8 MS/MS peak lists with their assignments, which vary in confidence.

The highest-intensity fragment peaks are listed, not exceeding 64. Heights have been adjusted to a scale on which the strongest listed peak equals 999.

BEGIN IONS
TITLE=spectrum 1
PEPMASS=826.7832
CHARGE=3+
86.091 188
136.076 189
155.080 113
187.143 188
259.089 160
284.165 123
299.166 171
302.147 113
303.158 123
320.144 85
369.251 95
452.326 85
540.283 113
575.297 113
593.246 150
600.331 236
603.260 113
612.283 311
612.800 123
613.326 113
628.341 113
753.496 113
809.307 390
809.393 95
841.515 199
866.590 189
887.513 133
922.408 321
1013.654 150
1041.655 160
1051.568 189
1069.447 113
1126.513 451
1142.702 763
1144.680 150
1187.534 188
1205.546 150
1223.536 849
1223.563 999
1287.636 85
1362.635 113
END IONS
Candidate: TLSLKPLLFEIPGFLTDEEC[Carbamidomethyl]R
Posterior probability: 90%
Alternatives: none
Source protein: Transmembrane prolyl 4-hydroxylase (P4HTM, Q9NXG6)
Protein positions: 137-157
Organism: Homo sapiens
Order not fixed by the main ion series: T1-L7, G13-F14, T16-D17, E18-R21
Explained peaks:
1223.536 y10
1142.702 b10
1126.513 y9
809.307 y6
922.408 y7
612.283 y10^2
866.590 b8
187.143 a2
593.246 y4
1013.654 b9
1205.546 y10-18
284.165 b3-18
603.260 y10-18^2
753.496 b7

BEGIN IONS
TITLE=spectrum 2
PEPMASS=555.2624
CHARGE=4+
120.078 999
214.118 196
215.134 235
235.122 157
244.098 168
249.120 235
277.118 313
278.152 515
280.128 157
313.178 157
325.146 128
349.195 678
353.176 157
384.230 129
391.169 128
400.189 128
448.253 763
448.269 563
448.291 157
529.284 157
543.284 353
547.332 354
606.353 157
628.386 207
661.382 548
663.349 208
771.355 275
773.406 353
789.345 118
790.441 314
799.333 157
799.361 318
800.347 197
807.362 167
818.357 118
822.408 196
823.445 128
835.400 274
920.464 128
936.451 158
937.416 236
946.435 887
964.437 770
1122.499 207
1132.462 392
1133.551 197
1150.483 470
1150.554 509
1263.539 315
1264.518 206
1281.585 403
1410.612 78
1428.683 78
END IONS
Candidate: EGDDRPFFWMFENVVAMK
Posterior probability: 90%
Alternatives: none
Source protein: DNA (cytosine-5)-methyltransferase 3B (DNMT3B, Q9UBC3)
Protein positions: 686-703
Organism: Homo sapiens
Order not fixed by the main ion series: E1-W9, M10-E12, M17-K18
Explained peaks:
120.078 Imm-F
448.253 y4
349.195 y3
661.382 y6
278.152 y2
1150.483 b9
1132.462 b9-18
547.332 y5
1263.539 b10-18
1122.499 a9
1264.518 b10-17
799.333 b7-18
920.464 y8-17
1410.612 b11-18

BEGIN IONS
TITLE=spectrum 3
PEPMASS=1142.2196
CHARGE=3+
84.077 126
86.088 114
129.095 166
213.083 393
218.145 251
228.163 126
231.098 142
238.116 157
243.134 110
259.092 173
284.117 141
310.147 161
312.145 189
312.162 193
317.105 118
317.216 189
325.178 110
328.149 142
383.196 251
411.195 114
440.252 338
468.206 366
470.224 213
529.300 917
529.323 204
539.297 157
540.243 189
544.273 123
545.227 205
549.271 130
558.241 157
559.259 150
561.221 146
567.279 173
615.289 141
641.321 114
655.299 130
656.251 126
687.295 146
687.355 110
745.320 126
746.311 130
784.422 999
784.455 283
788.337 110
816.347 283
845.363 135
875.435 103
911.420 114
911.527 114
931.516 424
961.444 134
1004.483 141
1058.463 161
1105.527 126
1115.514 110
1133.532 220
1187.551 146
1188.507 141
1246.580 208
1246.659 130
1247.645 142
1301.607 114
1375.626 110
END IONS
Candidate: IGFPETTEEELEEIASENSDC[Carbamidomethyl]IFPSAPDVKA
Posterior probability: 60%
Alternatives: none
Explained peaks:
784.422 y8
529.300 y5
468.206 int. PSAPD
440.252 int. PDVK
1246.580 b11
317.216 y3
567.279 int. PSAPDV
558.241 int. PETTE
328.149 int. PET
544.273 b5
317.105 int. NSD
1301.607 y12-18
687.355 y7
1375.626 b12

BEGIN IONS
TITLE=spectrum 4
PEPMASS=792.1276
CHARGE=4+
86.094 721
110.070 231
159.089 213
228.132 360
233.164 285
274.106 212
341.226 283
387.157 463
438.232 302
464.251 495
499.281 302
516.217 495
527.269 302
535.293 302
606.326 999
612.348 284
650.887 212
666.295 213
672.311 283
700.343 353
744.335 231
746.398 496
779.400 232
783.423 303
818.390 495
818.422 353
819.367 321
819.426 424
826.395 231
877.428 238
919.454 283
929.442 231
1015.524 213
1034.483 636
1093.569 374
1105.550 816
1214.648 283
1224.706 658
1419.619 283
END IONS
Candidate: [Acetyl]-ASADELTFHEFEEATNLLADTPDAATTSR
Posterior probability: 90%
Alternatives: none
Source protein: Protein YIPF2 (YIPF2, Q9BWQ6)
Protein positions: 2-30
Organism: Homo sapiens
Order not fixed by the main ion series: A1-D4, E5-E12, E13-A19, T21-D23, T26-R29
Explained peaks:
606.326 y6
1034.483 y10
464.251 y4
387.157 b4
535.293 y5
919.454 y9
1419.619 b12
274.106 int. SAD

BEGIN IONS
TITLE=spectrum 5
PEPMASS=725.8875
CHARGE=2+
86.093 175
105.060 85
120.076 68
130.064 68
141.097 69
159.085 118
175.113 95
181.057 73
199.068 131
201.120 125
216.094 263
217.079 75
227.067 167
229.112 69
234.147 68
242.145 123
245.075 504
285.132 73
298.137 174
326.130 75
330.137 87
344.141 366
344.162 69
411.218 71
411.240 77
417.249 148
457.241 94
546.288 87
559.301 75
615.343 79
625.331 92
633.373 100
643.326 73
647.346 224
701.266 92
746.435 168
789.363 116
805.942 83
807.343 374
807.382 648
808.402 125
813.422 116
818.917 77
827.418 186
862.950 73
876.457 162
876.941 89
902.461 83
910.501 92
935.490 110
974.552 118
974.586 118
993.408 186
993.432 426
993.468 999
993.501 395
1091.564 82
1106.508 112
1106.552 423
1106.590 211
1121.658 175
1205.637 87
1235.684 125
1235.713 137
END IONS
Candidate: SQNFDILQSAISK
Posterior probability: 90%
Alternatives: none
Source protein: Testis-expressed protein 10 (TEX10, Q9NXF1)
Protein positions: 747-759
Organism: Homo sapiens
Order not fixed by the main ion series: S1-Q2, D5-I6, L7-I11, S12-K13
Explained peaks:
216.094 b2
746.435 y7
199.068 b2-17
1235.684 y11
974.552 y9
330.137 b3
615.343 y6-18
234.147 y2

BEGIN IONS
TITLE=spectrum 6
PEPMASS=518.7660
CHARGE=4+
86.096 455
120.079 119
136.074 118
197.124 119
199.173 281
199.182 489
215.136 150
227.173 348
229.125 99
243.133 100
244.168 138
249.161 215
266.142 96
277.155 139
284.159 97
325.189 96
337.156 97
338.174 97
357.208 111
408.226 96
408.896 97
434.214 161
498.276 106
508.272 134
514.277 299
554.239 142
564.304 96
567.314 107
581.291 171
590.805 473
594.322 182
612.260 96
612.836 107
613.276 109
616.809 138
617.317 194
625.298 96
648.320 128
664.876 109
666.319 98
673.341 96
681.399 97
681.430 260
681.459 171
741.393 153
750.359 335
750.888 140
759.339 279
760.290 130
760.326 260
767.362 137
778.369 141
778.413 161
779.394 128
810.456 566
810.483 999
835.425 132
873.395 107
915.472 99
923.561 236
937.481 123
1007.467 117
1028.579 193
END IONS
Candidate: HAQPPPIPVQNDPELYEK
Posterior probability: 90%
Alternatives: none
Source protein: SR-related and CTD-associated factor 8 (SCAF8, Q9UPN6)
Protein positions: 1222-1239
Organism: Homo sapiens
Order not fixed by the main ion series: H1-Q3, P6-I7, P8-Q10, N11-D12, P13-K18
Explained peaks:
86.096 Imm-L/I
434.214 b4
778.413 y6
741.393 b7
136.074 Imm-Y
1007.467 y8
666.319 y11^2
337.156 b3
266.142 b5^2

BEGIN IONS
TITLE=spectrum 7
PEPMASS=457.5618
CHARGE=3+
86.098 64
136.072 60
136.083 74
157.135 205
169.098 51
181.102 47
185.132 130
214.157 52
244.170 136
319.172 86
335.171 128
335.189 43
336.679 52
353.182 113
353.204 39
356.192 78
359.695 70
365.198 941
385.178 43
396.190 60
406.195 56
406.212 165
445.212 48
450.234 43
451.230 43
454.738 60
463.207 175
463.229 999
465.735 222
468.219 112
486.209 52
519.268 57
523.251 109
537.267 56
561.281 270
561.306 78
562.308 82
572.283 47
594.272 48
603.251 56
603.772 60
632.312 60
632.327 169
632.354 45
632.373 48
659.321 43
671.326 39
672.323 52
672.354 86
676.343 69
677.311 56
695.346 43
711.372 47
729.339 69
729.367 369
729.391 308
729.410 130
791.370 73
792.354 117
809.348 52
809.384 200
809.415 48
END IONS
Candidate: PGPTPSGTNVGSSGR
Posterior probability: 99%
Alternatives: none
Source protein: Protein transport protein Sec61 subunit beta (SEC61B, P60468)
Protein positions: 2-16
Organism: Homo sapiens
Order not fixed by the main ion series: P1-T4, G7-T8, S13-R15
Explained peaks:
463.229 y5
809.384 b9
406.212 y4
335.171 b4-18
792.354 b9-17
353.182 b4
319.172 y3
562.308 y6
791.370 b9-18
676.343 y7
519.268 b6-18
537.267 b6
445.212 y5-18
695.346 b8
450.234 b5
659.321 y7-17

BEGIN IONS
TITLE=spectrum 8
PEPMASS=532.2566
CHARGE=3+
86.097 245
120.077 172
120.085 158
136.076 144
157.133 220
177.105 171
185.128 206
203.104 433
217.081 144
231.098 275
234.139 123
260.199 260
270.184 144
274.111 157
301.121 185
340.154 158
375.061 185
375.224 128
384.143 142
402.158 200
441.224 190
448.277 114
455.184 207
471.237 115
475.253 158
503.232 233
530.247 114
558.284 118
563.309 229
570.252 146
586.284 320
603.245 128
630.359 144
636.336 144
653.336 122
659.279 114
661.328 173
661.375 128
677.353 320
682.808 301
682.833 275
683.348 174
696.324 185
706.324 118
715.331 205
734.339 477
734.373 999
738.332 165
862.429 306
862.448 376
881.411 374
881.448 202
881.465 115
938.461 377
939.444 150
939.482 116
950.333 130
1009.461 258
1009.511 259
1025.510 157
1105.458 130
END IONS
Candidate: AITDGQAGFGNDTLSK
Posterior probability: 99%
Alternatives: none
Source protein: YTH domain-containing family protein 3 (YTHDF3, Q7Z739)
Protein positions: 165-180
Organism: Homo sapiens
Order not fixed by the main ion series: A1-I2, T3-Q6, T13-K16
Explained peaks:
734.373 y7
938.461 y9
586.284 b6
677.353 y6
1009.511 y10
86.097 Imm-L/I
563.309 y5
157.133 a2
185.128 b2
881.448 y8
441.224 y8^2
696.324 b8-18
448.277 y4

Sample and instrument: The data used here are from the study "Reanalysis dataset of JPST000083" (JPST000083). Species of origin: Homo sapiens. Proteolysis: trypsin. Spectra were acquired on TripleTOF 5600.